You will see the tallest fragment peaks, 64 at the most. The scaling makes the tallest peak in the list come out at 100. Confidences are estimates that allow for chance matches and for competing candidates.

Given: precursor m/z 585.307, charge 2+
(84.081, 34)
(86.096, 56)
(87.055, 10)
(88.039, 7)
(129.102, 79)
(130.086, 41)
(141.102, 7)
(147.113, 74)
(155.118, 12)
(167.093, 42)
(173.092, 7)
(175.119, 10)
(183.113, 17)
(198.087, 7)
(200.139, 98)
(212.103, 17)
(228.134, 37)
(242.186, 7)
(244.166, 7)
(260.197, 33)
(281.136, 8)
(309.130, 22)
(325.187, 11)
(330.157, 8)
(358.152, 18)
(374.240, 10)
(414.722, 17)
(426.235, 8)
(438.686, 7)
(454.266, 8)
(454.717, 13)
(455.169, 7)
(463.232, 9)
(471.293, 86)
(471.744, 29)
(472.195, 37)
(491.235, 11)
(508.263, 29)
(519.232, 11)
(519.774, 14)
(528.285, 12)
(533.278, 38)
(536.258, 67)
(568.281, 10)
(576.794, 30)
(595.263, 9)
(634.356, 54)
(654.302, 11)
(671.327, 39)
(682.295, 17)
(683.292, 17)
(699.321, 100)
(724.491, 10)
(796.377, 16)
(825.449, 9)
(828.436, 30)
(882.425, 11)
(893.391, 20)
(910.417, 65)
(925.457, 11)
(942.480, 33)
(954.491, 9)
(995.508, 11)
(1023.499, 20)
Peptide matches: {"KAW(ox)S(ph)KVNLK": "99%"}
Formula: C50H85N14O16P
Intensity explained: 39%
Order taken from the database: K1-A2, W3-V6
Fragment matches: 147.113: y_1 | 260.197: y_2 | 374.240: y_3 | 200.139: b_2 | 796.377: b_6 | 910.417: b_7 | 1023.499: b_8 | 129.102: y_1-H2O | 130.086: y_1-NH3 | 242.186: y_2-H2O | 183.113: b_2-NH3 | 893.391: b_7-NH3 | 882.425: a_7 | 995.508: a_8 | 576.794: prec-NH3++ | 84.081: Imm-K-NH3 | 86.096: Imm-L/I | 87.055: Imm-N

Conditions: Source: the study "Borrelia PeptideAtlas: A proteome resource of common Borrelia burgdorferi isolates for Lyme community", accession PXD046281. The origin of the sample is Borreliella burgdorferi.